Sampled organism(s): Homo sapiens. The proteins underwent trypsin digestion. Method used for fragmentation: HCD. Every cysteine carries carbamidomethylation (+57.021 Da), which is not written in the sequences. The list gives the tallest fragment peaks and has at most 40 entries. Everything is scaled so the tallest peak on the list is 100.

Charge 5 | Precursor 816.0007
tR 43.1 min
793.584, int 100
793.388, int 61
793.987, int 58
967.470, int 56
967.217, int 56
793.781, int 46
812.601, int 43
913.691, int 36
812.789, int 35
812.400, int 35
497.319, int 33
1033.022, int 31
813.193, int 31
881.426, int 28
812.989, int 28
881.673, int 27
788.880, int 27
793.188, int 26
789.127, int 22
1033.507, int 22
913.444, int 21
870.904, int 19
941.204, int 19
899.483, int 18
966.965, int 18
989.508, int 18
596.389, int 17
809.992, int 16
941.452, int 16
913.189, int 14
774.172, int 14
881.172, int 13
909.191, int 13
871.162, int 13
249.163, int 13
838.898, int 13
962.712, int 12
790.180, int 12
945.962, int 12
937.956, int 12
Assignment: LPSQQGLAEARSSSSSSSNHSDNFFRMGSSPLEVPKPR with an M+1 precursor (prob. 0.50) or LPSQQGLAEARSSSSSSSNHSDN[Deamidated]FFRMGSSPLEVPKPR (prob. 0.05)
A deamidated peptide is hard to tell from a heavier isotope of the unmodified one.
Matched peaks, taking the likeliest candidate: 497.32 is y4, 249.16 is y4^2, 596.39 is y5, 793.19 is y37^5, 937.96 is b19^2, 812.40 is prec-17^5, 793.39 is y37^5 M+1, 793.58 is y37^5 M+2, 793.78 is y37^5 M+3, 812.60 is prec-17^5 M+1